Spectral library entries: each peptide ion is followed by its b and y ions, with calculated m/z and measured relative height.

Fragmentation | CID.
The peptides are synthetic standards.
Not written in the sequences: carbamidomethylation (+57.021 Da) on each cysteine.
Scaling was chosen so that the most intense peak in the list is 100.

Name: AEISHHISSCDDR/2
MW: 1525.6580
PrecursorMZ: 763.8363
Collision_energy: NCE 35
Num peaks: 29
290.146 28 y2
314.171 1 b3
338.164 1 b6++
370.137 1 y6++
401.203 4 b4
405.173 4 y3
426.679 1 y7++
495.209 14 y8++
538.262 16 b5
563.738 15 y9++
565.203 3 y4
607.254 18 y10++
619.267 2 b11++
652.236 12 y5
663.796 42 y11++
675.321 38 b6
676.780 6 b12++
728.318 11 y12++
739.268 78 y6
788.405 38 b7
852.352 58 y7
875.437 9 b8
962.469 3 b9
989.411 100 y8
1122.500 3 b10
1126.469 20 y9
1213.501 8 y10
1237.527 56 b11
1352.554 29 b12

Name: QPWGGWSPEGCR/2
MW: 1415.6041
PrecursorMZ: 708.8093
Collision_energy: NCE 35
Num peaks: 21
226.119 2 b2
335.150 3 y2
353.153 1 y6++
392.171 25 y3
412.198 1 b3
446.193 1 y7++
469.219 2 b4
503.214 10 y9++
521.214 10 y4
596.254 52 y10++
618.266 100 y5
644.780 17 y11++
705.298 11 y6
799.352 1 b7
891.378 10 y7
948.399 9 y8
1005.421 15 y9
1025.448 1 b9
1191.500 5 y10
1242.500 3 b11
1288.553 3 y11

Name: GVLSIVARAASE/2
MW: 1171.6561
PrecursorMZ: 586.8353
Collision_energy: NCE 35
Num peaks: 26
235.092 39 y2
270.181 2 b3
302.656 1 y6++
306.130 3 y3
352.190 1 y7++
357.213 3 b4
377.167 7 y4
398.756 3 b8++
408.732 1 y8++
452.248 16 y9++
470.297 22 b5
508.790 3 y10++
513.309 20 b11++
533.268 13 y5
558.325 1 y11++
569.366 13 b6
604.305 15 y6
640.403 9 b7
703.373 35 y7
796.504 22 b8
816.457 5 y8
867.541 15 b9
903.489 6 y9
938.578 100 b10
1016.573 1 y10
1025.610 12 b11

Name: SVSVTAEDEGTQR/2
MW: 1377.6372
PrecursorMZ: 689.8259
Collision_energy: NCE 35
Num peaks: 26
274.140 5 b3
303.178 7 y2
353.162 1 y6++
373.208 40 b4
404.225 13 y3
453.202 1 y8++
461.247 77 y4
474.256 17 b5
503.725 18 y9++
545.293 12 b6
553.260 15 y10++
590.289 19 y5
596.776 84 y11++
646.310 12 y12++
674.336 16 b7
705.316 100 y6
789.362 4 b8
834.359 96 y7
905.396 71 y8
918.405 28 b9
975.427 5 b10
1006.444 99 y9
1076.474 7 b11
1105.512 10 y10
1192.544 16 y11
1204.533 10 b12

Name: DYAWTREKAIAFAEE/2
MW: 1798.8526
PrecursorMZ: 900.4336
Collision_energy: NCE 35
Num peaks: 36
277.103 3 y2
279.098 6 b2
348.140 8 y3
350.135 10 b3
495.209 12 y4
504.256 2 y9++
525.754 1 b8++
536.214 5 b4
561.272 4 b9++
566.246 14 y5
582.306 1 y10++
632.830 2 y11++
637.262 5 b5
653.333 4 b11++
679.330 8 y6
725.870 14 y12++
726.867 11 b12++
750.367 6 y7
761.388 14 y13++
762.386 16 b13++
793.363 17 b6
826.907 44 b14++
842.920 93 y14++
878.462 13 y8
922.405 20 b7
1007.504 4 y9
1050.500 42 b8
1121.537 31 b9
1163.605 4 y10
1234.621 100 b10
1264.653 10 y11
1305.659 47 b11
1450.733 3 y12
1452.727 7 b12
1521.770 1 y13
1523.764 3 b13

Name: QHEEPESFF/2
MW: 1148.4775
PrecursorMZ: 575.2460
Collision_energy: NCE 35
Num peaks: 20
166.086 6 y1
266.125 1 b2
311.135 1 b5++
313.155 10 y2
375.656 1 b6++
395.167 2 b3
400.187 3 y3
419.172 12 b7++
492.707 100 b8++
511.217 3 y8++
524.210 9 b4
529.229 3 y4
621.263 2 b5
626.282 12 y5
750.305 7 b6
755.325 1 y6
837.337 12 b7
884.367 6 y7
984.406 26 b8
1021.426 1 y8

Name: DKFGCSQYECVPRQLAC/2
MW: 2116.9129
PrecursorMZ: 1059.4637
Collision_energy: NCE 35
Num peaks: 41
363.170 1 y3
391.198 2 b3
448.219 1 b4
491.228 1 y4
502.244 1 y8++
558.227 1 b9++
608.250 3 b5
638.242 1 b10++
647.329 4 y5
648.297 1 y10++
695.282 2 b6
712.326 1 y11++
736.303 1 b12++
744.382 100 y6
755.842 1 y12++
814.353 3 b13++
823.340 5 b7
843.451 15 y7
864.369 2 y14++
878.383 6 b14++
934.925 14 b15++
937.903 8 y15++
970.443 35 b16++
986.404 10 b8
1001.950 72 y16++
1003.481 29 y8
1115.446 12 b9
1132.524 22 y9
1275.477 6 b10
1295.587 24 y10
1374.545 37 b11
1423.646 6 y11
1471.598 1 b12
1510.678 14 y12
1627.699 2 b13
1670.708 4 y13
1727.730 14 y14
1755.758 1 b14
1868.842 1 b15
1874.798 4 y15
1939.879 1 b16